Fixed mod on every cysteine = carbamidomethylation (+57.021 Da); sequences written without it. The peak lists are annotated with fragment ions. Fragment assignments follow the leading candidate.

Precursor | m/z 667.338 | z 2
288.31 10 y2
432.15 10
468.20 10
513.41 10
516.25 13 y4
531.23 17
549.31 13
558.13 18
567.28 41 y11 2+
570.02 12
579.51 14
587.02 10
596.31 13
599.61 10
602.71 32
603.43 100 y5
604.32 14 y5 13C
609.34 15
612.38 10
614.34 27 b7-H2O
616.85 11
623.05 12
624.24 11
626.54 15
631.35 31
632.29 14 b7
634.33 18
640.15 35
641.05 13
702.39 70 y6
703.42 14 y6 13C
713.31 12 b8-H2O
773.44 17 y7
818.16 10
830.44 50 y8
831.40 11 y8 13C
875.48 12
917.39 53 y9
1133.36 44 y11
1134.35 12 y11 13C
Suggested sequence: SIN(deam)TSGAVSNNIR
Estimated confidence: 0.98
Theoretical neutral mass: 1332.6634 Da | Share of listed intensity explained: 58% | Backbone bonds with an ion: 8 of 12 | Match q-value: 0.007

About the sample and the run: The biological material was derived from Saccharomyces cerevisiae. Proteolysis was carried out with trypsin. Low-resolution MS/MS; allow 0.5 m/z on fragment masses.